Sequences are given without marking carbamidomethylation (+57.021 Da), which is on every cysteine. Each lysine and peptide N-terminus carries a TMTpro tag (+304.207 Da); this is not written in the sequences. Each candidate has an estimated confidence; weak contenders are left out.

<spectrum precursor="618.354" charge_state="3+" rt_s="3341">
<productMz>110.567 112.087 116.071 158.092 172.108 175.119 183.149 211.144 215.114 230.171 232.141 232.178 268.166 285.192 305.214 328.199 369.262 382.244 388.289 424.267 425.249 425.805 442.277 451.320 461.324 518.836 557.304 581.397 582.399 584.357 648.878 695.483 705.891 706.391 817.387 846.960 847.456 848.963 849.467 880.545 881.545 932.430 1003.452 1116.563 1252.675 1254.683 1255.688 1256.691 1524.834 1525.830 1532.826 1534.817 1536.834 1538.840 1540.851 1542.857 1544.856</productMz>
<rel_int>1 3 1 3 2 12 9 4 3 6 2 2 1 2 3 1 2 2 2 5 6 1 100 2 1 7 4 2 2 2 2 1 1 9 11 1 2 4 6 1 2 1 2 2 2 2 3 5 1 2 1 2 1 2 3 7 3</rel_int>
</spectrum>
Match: KLADMEDPIGR 99%
Formula: C68[13C]14H139N17[15N]4O24S
Theoretical neutral mass: 1852.0374 Da
Share of listed intensity explained: 71%
Bonds covered: 9 of 10
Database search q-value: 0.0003
Residues whose order the peaks leave open: P8-I9
Fragment matches: [(112.087, "imm R-NH3"), (158.092, "y1-NH3"), (175.119, "y1"), (183.149, "int(PI-CO)"), (211.144, "int(PI)"), (215.114, "y2-NH3"), (232.141, "y2"), (268.166, "int(PIG)"), (305.214, "tag ion"), (328.199, "y3-NH3"), (369.262, "b1 2+"), (424.267, "y4-H2O"), (425.249, "y4-NH3"), (425.805, "b2 2+"), (442.277, "y4"), (461.324, "b3 2+"), (518.836, "b4 2+"), (557.304, "y5"), (584.357, "b5 2+"), (648.878, "b6 2+"), (706.391, "b7 2+"), (817.387, "y7"), (1003.452, "y9")]

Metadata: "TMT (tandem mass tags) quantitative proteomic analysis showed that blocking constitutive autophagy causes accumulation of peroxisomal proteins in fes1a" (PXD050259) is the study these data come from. Taxon: Arabidopsis thaliana. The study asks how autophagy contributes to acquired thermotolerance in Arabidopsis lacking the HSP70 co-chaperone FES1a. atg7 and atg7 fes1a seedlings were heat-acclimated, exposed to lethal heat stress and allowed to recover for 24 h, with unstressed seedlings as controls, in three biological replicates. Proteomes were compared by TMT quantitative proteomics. Recorded for this sample: material: seedlings; medium: MS solid medium. Proteins were digested with trypsin. Note that the data were acquired on Q Exactive HF with HCD fragmentation.